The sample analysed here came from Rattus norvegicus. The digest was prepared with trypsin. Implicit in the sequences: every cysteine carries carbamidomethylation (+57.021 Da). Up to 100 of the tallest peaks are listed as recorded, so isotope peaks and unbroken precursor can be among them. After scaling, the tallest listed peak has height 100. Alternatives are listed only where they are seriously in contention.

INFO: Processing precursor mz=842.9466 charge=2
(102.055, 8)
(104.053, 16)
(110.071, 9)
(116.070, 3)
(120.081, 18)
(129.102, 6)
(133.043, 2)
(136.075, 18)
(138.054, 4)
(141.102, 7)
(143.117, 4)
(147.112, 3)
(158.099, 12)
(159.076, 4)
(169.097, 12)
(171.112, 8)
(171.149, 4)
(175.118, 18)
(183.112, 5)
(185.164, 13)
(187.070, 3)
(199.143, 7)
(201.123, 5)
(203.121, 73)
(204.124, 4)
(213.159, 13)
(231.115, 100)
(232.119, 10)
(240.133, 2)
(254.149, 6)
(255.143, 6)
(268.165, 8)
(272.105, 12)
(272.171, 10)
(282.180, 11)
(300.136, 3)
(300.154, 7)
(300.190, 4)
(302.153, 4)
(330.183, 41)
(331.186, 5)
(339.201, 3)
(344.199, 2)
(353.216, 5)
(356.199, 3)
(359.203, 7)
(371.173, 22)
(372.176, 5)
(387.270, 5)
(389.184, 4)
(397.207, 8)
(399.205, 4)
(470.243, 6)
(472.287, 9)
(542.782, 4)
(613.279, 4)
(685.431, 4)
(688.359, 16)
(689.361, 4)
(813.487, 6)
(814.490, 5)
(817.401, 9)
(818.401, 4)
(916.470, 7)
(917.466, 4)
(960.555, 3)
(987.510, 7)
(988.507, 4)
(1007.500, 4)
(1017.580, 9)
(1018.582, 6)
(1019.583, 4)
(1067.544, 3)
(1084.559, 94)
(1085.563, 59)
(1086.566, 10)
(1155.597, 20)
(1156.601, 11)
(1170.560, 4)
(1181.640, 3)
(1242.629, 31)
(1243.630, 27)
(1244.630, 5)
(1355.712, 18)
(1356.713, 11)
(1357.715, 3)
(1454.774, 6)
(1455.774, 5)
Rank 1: MVVLSAPAVESELSPR (prob. 99%)
Modified residues: none
Molecular formula: C73H125N19O24S
Matched intensity: 79%
Backbone bonds with an ion: 14 of 15
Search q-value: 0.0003
Protein's organism: Rattus norvegicus
Termini: one end was not made by the enzyme
Residues whose order the peaks leave open: M1-V2
Marked peaks: 102.055 E immonium, 104.053 M immonium, 141.102 internal-AP-CO, 143.117 internal-AV-CO, 159.076 internal-SA, 169.097 internal-AP, 171.112 internal-AV, 171.149 internal-VV-CO, 175.118 y(1), 183.112 internal-LS-H2O, 185.164 internal-VL-CO, 199.143 internal-VV, 201.123 internal-LS, 203.121 a(2), 204.124 a(2) iso1, 213.159 internal-VL, 231.115 b(2), 232.119 b(2) iso1, 240.133 internal-APA, 255.143 y(2)-NH3, 268.165 internal-PAV, 272.171 y(2), 282.180 internal-VLS-H2O, 300.154 internal-AVE, 300.190 internal-VLS, 330.183 b(3), 331.186 b(3) iso1, 339.201 internal-APAV, 359.203 y(3), 397.207 internal-PAVE, 472.287 y(4), 542.782 y(10)++, 613.279 internal-PAVESE, 688.359 y(6), 689.361 y(6) iso1, 817.401 y(7), 818.401 y(7) iso1, 916.470 y(8), 917.466 y(8) iso1, 987.510 y(9), 988.507 y(9) iso1, 1084.559 b(11), 1085.563 b(11) iso1, 1086.566 b(11) iso2, 1155.597 y(11), 1156.601 y(11) iso1, 1242.629 y(12), 1243.630 y(12) iso1, 1244.630 y(12) iso2, 1355.712 y(13), 1356.713 y(13) iso1, 1357.715 y(13) iso2, 1454.774 y(14), 1455.774 y(14) iso1